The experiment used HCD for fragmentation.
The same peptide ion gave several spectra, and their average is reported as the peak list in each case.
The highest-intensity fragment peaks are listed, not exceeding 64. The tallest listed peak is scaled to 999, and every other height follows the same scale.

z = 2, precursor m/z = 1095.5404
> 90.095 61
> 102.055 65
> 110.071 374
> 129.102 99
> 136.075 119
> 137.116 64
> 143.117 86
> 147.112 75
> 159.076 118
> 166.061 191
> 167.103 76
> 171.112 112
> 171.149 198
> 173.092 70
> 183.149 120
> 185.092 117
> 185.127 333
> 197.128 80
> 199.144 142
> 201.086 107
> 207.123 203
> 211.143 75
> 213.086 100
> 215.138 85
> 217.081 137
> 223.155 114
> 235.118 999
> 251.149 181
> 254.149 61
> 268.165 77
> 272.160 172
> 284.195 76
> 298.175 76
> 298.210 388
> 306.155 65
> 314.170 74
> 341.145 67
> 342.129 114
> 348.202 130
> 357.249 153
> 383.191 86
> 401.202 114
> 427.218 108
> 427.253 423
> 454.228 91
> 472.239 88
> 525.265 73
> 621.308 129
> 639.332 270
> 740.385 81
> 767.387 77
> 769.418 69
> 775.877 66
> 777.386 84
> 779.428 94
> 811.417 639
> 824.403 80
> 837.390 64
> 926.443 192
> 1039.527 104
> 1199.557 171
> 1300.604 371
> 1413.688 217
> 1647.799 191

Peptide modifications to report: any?
Yes. Reportable: carbamidomethylation on C11 and a heavy SILAC label on R20.

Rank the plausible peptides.
* TGLEAAPHLTC(cam)IDATPDELR(+10): high, 99%

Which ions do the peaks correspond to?
102.055 (imm E) | 110.071 (imm H) | 143.117 (int. GL-CO) | 159.076 (b_2) | 171.112 (int. GL) | 173.092 (int. AT) | 185.092 (int. PD-CO) | 185.127 (y_1) | 197.128 (int. LT-H2O) | 201.086 (int. EA) | 207.123 (int. PH-CO) | 213.086 (int. PD) | 215.138 (int. LT) | 223.155 (int. HL-CO) | 235.118 (int. PH) | 251.149 (int. HL) | 254.149 (b_3-H2O) | 272.160 (b_3) | 298.210 (y_2) | 306.155 (int. APH) | 314.170 (int. LEA) | 342.129 (int. PDE) | 348.202 (int. PHL) | 383.191 (b_4-H2O) | 401.202 (b_4) | 427.253 (y_3) | 454.228 (b_5-H2O) | 472.239 (b_5) | 525.265 (b_6-H2O) | 639.332 (y_5) | 740.385 (y_6) | 775.877 (y_13(2+)) | 777.386 (b_8) | 811.417 (y_7) | 824.403 (y_14(2+)) | 926.443 (y_8) | 1039.527 (y_9) | 1199.557 (y_10) | 1300.604 (y_11) | 1413.688 (y_12) | 1647.799 (y_14)

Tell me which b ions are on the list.
b2, b3, b4, b5 and b8.

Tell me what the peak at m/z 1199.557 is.
The ion at m/z 1199.557 is y_10, corresponding to the last 10 residues (CIDATPDELR), charge 1+.